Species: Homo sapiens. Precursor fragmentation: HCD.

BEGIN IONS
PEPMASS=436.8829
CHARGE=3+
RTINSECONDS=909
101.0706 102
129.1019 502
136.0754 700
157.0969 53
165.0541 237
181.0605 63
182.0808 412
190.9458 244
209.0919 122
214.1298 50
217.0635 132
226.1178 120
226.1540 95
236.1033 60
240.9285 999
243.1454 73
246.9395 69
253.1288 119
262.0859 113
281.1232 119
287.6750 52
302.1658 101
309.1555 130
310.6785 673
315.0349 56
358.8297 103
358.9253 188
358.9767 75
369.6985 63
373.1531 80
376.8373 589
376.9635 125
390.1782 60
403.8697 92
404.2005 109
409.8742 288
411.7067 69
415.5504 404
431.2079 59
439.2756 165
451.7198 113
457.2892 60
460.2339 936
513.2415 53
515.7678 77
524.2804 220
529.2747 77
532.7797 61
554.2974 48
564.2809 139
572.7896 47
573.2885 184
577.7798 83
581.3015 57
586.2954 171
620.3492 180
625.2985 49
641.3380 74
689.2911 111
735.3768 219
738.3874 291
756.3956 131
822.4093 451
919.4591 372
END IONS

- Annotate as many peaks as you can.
  182.0808: y1, 620.3492: y5, 310.6785: y5 2+, 735.3768: y6, 822.4093: y7, 411.7067: y7 2+, 919.4591: y8, 460.2339: y8 2+, 524.2804: y9 2+, 581.3015: y10 2+, 262.0859: b2, 390.1782: b3, 689.2911: b6, 564.2809: b10 2+, 302.1658: y5-NH3 2+, 515.7678: y9-NH3 2+, 572.7896: y10-NH3 2+, 373.1531: b3-NH3, 415.5504: p-CH4SO 3+, 431.2079: p-NH3 3+, 214.1298: int(GR), 226.1540: int(KP), 243.1454: int(NK), 439.2756: int(GRPK), 513.2415: int(PSDGR), 136.0754: imm. Y

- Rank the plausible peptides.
  M(ox)NKPSDGRPKY, firm, 99%

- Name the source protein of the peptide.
  NADH dehydrogenase [ubiquinone] flavoprotein 1, mitochondrial (NDUFV1, P49821), residues 102 to 112.

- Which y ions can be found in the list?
  y1, y5, y6, y7, y8, y9 and y10.